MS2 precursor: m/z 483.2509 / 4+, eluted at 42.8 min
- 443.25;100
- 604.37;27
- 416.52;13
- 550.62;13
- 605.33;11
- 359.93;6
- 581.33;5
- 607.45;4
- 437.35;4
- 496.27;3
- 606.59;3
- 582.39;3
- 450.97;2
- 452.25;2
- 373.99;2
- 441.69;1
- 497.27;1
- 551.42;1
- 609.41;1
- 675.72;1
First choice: (tmt)-VC(cam)DIRPEIHENYR (confident)
Modified residues: a TMT 6/10/11-plex tag on the N-terminus and carbamidomethylation on C2 | Mass error: +0.8 ppm | Matched intensity: 83% | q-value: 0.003 | From protein: V-type proton ATPase subunit G 1 (ATP6V1G1, O75348) | Organism: Homo sapiens | Cleavage: one end was not made by the enzyme | Residues whose order the peaks leave open: V1-D3, I4-E7, I8-H9, E10-R13
Ion assignments: y4 at 581.33 | y6 2+ at 416.52 | y10 3+ at 443.25 | b3 at 604.37 | b7 2+ at 550.62 | b3 isotope at 605.33

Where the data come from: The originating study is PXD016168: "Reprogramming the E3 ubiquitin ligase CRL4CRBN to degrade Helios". Material from Homo sapiens was analysed. Conditions of this sample: run type: fraction series; strain: Jurkat; material: cells; health: T-cell acute lymphoblastic leukemia cell line; time: 4 hours; tmt channels: vehicle (DMSO) x3, ALV1 1 µM, ALV2 1 µM; fraction: 21. Protein cleavage by trypsin. Instrument: Orbitrap Fusion Lumos (fragmentation by CID). The fragment scans are low resolution (about ±0.5 m/z).